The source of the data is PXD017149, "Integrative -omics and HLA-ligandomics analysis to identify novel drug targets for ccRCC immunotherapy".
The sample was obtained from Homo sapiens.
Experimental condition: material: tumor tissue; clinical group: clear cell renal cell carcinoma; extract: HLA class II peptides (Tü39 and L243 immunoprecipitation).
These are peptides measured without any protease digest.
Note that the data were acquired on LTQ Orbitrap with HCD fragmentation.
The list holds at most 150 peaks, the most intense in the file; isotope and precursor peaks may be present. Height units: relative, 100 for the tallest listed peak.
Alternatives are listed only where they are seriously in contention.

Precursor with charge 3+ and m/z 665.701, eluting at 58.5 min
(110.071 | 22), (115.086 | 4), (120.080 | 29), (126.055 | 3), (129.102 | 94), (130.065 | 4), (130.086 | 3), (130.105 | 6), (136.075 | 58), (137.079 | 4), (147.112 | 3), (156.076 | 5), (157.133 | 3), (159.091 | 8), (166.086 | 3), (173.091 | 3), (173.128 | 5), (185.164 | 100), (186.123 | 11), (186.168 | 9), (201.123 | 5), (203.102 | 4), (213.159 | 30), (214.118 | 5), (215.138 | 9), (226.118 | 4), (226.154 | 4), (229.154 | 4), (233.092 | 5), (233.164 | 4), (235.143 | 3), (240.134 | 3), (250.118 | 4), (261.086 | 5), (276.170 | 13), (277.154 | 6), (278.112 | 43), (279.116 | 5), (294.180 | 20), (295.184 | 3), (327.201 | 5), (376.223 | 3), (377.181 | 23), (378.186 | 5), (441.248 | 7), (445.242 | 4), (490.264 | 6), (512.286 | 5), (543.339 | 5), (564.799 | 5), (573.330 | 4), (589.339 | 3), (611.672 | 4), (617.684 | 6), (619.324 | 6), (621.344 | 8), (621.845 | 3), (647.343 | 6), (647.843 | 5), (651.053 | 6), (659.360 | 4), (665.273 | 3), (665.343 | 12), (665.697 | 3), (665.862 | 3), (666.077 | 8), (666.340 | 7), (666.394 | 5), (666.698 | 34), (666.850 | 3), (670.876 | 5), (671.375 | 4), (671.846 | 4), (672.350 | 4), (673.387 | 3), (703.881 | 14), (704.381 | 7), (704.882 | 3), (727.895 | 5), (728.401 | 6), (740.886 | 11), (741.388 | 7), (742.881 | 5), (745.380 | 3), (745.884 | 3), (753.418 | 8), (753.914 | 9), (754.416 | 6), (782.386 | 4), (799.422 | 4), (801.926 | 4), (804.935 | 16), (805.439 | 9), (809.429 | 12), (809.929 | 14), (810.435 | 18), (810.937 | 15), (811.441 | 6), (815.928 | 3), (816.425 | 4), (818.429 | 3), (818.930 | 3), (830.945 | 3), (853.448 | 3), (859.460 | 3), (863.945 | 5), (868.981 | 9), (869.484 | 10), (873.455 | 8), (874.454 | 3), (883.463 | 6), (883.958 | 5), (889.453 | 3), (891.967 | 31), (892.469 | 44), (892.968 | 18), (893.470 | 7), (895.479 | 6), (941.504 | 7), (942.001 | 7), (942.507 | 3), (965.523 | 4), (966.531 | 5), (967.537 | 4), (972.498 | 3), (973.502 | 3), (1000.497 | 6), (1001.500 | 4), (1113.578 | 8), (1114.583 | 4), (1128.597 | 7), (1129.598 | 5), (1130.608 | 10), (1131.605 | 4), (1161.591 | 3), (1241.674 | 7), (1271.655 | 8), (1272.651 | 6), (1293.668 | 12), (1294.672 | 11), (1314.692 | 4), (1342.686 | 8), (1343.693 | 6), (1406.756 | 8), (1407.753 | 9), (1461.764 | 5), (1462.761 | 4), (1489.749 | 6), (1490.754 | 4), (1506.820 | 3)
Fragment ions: [(120.080, "imm F"), (136.075, "imm Y"), (137.079, "imm Y M+1"), (166.086, "y1"), (185.164, "a2"), (186.168, "a2 M+1"), (213.159, "b2"), (276.170, "y2-H2O"), (277.154, "y2-NH3"), (294.180, "y2"), (295.184, "y2 M+1"), (327.201, "int(NVL)"), (376.223, "b3"), (377.181, "int(VYN)"), (378.186, "int(VYN) M+1"), (441.248, "y3"), (490.264, "b4"), (512.286, "y4"), (589.339, "b5"), (647.343, "y10(2+)"), (647.843, "y10(2+) M+1"), (665.697, "p(3+)"), (703.881, "y11(2+)"), (704.381, "y11(2+) M+1"), (704.882, "y11(2+) M+2"), (753.418, "y12(2+)"), (753.914, "y12(2+) M+1"), (754.416, "y12(2+) M+2"), (801.926, "y13-NH3(2+)"), (810.435, "y13(2+)"), (810.937, "y13(2+) M+1"), (811.441, "y13(2+) M+2"), (883.463, "y14-NH3(2+)"), (883.958, "y14-NH3(2+) M+1"), (891.967, "y14(2+)"), (892.469, "y14(2+) M+1"), (892.968, "y14(2+) M+2"), (893.470, "y14(2+) M+3"), (941.504, "y15(2+)"), (942.001, "y15(2+) M+1"), (942.507, "y15(2+) M+2"), (1113.578, "y9-NH3"), (1114.583, "y9-NH3 M+1"), (1130.608, "y9"), (1131.605, "y9 M+1"), (1293.668, "y10"), (1294.672, "y10 M+1"), (1406.756, "y11"), (1407.753, "y11 M+1")]
What it could be:
- LVYNVLYYRNGKAFKF	confident, 99%
Modified residues: none | Formula: C98H143N23O22 | Monoisotopic mass: 1994.0778 Da | Intensity explained: 47% | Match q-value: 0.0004 | Order not shown by the fragments: Y8-K12